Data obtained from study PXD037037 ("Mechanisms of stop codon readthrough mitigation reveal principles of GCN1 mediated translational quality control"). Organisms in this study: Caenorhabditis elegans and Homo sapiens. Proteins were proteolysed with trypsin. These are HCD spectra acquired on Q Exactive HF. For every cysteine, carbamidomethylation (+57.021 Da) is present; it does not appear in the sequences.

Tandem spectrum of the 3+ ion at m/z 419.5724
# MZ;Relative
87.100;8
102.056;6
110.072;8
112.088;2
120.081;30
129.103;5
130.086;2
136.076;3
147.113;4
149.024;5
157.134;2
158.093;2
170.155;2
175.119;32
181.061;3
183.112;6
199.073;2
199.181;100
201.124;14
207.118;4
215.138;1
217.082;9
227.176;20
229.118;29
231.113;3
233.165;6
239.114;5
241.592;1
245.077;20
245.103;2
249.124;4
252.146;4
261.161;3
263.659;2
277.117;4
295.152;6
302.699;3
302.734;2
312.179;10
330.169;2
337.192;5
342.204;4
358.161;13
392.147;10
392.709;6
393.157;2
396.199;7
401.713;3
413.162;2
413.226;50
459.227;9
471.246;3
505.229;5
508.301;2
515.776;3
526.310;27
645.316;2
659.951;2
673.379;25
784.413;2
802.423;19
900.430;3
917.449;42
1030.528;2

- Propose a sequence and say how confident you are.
  LLIDEFITHR
Confidence in the match: near certain
Other contenders: n/a

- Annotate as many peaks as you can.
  [(199.181, "a2"), (413.226, "y3"), (917.449, "y7"), (175.119, "y1"), (120.081, "immonium F"), (229.118, "ID internal"), (526.310, "y4"), (673.379, "y5"), (227.176, "b2"), (245.077, "DE internal"), (802.423, "y6"), (201.124, "ID-CO internal"), (358.161, "IDE internal"), (392.147, "DEF internal"), (312.179, "y2"), (217.082, "DE-CO internal"), (459.227, "y7++"), (110.072, "immonium H"), (396.199, "y3-NH3"), (392.709, "y6-H2O++"), (295.152, "y2-NH3"), (233.165, "FI-CO internal"), (102.056, "immonium E"), (505.229, "IDEF internal"), (337.192, "y5++"), (239.114, "TH internal"), (249.124, "EF-CO internal"), (342.204, "LID internal"), (277.117, "EF internal"), (207.118, "y3++"), (900.430, "y7-NH3"), (471.246, "LIDE internal"), (515.776, "y8++"), (261.161, "FI internal"), (401.713, "y6++"), (158.093, "y1-NH3"), (263.659, "y4++"), (784.413, "y6-H2O"), (112.088, "immonium R-NH3"), (1030.528, "y8"), (508.301, "y4-H2O"), (215.138, "IT internal")]

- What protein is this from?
  Alcohol dehydrogenase class-3 (adh-5, Q17335, Caenorhabditis elegans), residues 347 to 356.

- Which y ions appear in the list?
  y1, y2, y3, y4, y5, y6, y7 and y8.

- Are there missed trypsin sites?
  No site was missed.

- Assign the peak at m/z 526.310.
  m/z 526.310 is assigned as y4, that is, the last 4 residues (ITHR), charge 1+.